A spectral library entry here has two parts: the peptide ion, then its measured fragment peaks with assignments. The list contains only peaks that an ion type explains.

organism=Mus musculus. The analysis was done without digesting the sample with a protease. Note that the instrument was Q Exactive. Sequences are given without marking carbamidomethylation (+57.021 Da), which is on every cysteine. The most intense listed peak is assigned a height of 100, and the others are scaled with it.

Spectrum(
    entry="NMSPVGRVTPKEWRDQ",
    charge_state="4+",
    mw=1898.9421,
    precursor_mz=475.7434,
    msms=[(101.070,4,"Q immonium"),(102.055,4,"E immonium"),(104.053,5,"M immonium"),(129.102,57,"int(VG-CO)"),(130.050,4,"y1-NH3"),(147.076,3,"y1"),(157.097,4,"int(VG)"),(159.091,6,"W immonium"),(169.133,5,"int(PV-CO)"),(173.128,9,"int(VT-CO)"),(185.092,2,"int(SP)"),(197.128,2,"int(PV)"),(201.123,2,"int(VT)"),(218.096,5,"a2"),(226.155,4,"int(PK)"),(229.063,5,"b2-NH3"),(246.090,3,"b2"),(305.123,4,"a3"),(357.221,2,"int(RVT)"),(604.280,10,"y4"),(610.360,3,"int(PVGRVT)"),(727.372,2,"y12-NH3 2+"),(733.321,14,"y5"),(861.414,4,"y6"),(958.468,3,"y7"),(1354.675,4,"y11-NH3"),(1371.708,42,"y11"),(1470.776,23,"y12"),(1549.809,9,"y13-H2O"),(1567.831,100,"y13"),(1636.860,7,"y14-H2O"),(1654.856,43,"y14")]
)
Est. probability: 99%

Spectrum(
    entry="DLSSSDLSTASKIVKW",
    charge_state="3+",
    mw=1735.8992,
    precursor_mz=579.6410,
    msms=[(147.076,4,"int(SS-CO)"),(157.061,2,"int(SS-H2O)"),(159.091,6,"W immonium"),(175.071,5,"int(SS)"),(201.123,100,"a2"),(203.066,1,"int(SD)"),(205.097,4,"y1"),(228.170,4,"int(VK)"),(229.118,21,"b2"),(272.088,2,"int(SSD-H2O)"),(290.098,4,"int(SSD)"),(298.139,3,"b3-H2O"),(316.149,5,"b3"),(333.192,14,"y2"),(377.130,7,"int(SSSD)"),(385.171,2,"b4-H2O"),(403.183,2,"b4"),(432.260,4,"y3"),(462.218,3,"a5"),(472.203,2,"b5-H2O"),(490.213,3,"b5"),(510.300,2,"y9 2+"),(545.350,2,"y4"),(760.474,5,"y6"),(831.509,5,"y7"),(915.517,1,"y8-NH3"),(932.558,8,"y8"),(1019.588,17,"y9"),(1132.674,6,"y10"),(1316.711,2,"y12-H2O"),(1334.731,10,"y12"),(1421.758,13,"y13"),(1490.782,5,"y14-H2O"),(1508.790,45,"y14")]
)
Est. probability: 99%